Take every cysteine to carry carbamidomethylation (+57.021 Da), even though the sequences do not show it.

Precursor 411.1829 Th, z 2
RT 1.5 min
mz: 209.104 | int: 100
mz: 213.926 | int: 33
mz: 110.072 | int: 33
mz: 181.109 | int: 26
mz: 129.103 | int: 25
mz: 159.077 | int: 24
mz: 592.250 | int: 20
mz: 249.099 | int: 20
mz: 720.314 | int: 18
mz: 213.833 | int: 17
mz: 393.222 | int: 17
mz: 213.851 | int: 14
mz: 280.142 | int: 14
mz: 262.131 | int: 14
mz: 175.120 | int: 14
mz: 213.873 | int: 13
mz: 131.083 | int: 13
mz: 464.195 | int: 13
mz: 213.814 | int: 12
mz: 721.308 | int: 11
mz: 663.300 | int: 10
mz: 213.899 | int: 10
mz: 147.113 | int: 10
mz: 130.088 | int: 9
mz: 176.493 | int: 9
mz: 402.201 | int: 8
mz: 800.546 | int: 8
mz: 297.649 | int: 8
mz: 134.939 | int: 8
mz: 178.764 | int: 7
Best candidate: TGAQCER [confident, 99%]
Molecular formula: C30H52N12O13S; Share of listed intensity explained: 19%; Protein: Fibrillin-1 (fbn1, A0AC58HW06); Residues: 186-192; Species: Danio rerio; Stretches of unproven order: C5-E6
Labelled peaks:
  159.077 b2
  592.250 y4
  720.314 y6
  175.120 y1
  131.083 a2
  464.195 y3

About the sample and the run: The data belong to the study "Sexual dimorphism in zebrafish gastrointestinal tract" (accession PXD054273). Derived from Danio rerio. Recorded for this sample: material: gastrointestinal tract. Digestion protease: trypsin. For these measurements the instrument was Q Exactive HF and fragmentation was done by HCD.